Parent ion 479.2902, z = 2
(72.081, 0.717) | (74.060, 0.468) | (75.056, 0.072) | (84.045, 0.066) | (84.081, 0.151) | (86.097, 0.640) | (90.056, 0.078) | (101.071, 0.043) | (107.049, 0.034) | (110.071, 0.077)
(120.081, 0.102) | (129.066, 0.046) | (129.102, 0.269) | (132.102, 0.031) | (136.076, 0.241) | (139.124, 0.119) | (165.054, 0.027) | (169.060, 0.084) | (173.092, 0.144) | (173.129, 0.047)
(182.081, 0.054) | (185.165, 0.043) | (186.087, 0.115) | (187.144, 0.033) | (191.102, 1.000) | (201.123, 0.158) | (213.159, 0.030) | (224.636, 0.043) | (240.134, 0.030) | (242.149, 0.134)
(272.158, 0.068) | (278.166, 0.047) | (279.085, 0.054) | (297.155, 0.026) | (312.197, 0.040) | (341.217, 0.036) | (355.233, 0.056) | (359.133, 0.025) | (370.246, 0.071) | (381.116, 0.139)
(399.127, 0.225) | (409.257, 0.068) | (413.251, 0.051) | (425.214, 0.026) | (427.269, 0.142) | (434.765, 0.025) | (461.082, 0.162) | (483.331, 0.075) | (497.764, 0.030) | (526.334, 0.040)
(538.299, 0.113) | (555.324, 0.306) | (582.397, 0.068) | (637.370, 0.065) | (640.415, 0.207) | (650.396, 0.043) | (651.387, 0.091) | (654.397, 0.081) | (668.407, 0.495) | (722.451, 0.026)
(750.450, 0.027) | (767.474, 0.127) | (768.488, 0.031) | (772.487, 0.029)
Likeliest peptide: GQKIQIVTA (99%)
Molecular formula: C42H76N12O13; Monoisotopic mass: 956.5655 Da; Mass error: +0.4 ppm; Intensity explained: 73%; Bonds covered: 6 of 8; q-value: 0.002; Stretches of unproven order: G1-Q2, K3-I4
Fragment annotation:
(72.081, 0.717) imm. V | (74.060, 0.468) imm. T | (75.056, 0.072) ? | (84.045, 0.066) imm. Q-17 | (84.081, 0.151) imm. K-17 | (86.097, 0.640) imm. L/I | (90.056, 0.078) y1 | (101.071, 0.043) imm. Q | (107.049, 0.034) ? | (110.071, 0.077) ?
(120.081, 0.102) ? | (129.066, 0.046) ? | (129.102, 0.269) ? | (132.102, 0.031) ? | (136.076, 0.241) ? | (139.124, 0.119) ? | (165.054, 0.027) ? | (169.060, 0.084) b2-17 | (173.092, 0.144) y2-18 | (173.129, 0.047) int VT-28
(182.081, 0.054) ? | (185.165, 0.043) int IV-28 | (186.087, 0.115) b2 | (187.144, 0.033) ? | (191.102, 1.000) y2 | (201.123, 0.158) int VT | (213.159, 0.030) int IV | (224.636, 0.043) ? | (240.134, 0.030) ? | (242.149, 0.134) int IQ
(272.158, 0.068) y3-18 | (278.166, 0.047) b5^2 | (279.085, 0.054) ? | (297.155, 0.026) b3-17 | (312.197, 0.040) ? | (341.217, 0.036) int QIV | (355.233, 0.056) int IQI | (359.133, 0.025) ? | (370.246, 0.071) int QKI | (381.116, 0.139) ?
(399.127, 0.225) ? | (409.257, 0.068) b4-18 | (413.251, 0.051) ? | (425.214, 0.026) ? | (427.269, 0.142) b4 | (434.765, 0.025) b8^2 | (461.082, 0.162) ? | (483.331, 0.075) int KIQI | (497.764, 0.030) ? | (526.334, 0.040) ?
(538.299, 0.113) b5-17 | (555.324, 0.306) b5 | (582.397, 0.068) ? | (637.370, 0.065) ? | (640.415, 0.207) a6 | (650.396, 0.043) b6-18 | (651.387, 0.091) b6-17 | (654.397, 0.081) ? | (668.407, 0.495) b6 | (722.451, 0.026) ?
(750.450, 0.027) b7-17 | (767.474, 0.127) b7 | (768.488, 0.031) ? | (772.487, 0.029) y7

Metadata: Material from Homo sapiens was analysed. Conditions of this sample: extract: MHC class I immunoprecipitated peptides. Sample preparation did not include digestion with a protease. MS used: orbitrap.